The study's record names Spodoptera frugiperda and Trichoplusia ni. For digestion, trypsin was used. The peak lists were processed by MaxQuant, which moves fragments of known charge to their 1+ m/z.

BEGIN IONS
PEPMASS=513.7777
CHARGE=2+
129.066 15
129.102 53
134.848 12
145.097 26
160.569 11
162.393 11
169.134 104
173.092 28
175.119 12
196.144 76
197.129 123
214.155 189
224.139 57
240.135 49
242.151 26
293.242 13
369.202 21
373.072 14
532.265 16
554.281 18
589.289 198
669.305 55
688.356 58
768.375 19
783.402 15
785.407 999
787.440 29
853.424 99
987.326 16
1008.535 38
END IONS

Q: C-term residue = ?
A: Arginine (R).

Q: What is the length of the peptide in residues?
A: 9 amino acid residues.

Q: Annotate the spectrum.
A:
175.119 → y1 +R
369.202 → y3 +HG
532.265 → y4 +Y
589.289 → y5 +G
688.356 → y6 +V
785.407 → y7 +P
242.151 → b2 +QL
768.375 → y7-NH3
224.139 → b2-H2O
214.155 → a2
169.134 → int(PV-CO)
197.129 → int(PV)

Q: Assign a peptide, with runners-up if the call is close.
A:
1) QLPVGYHGR (confidence 99%)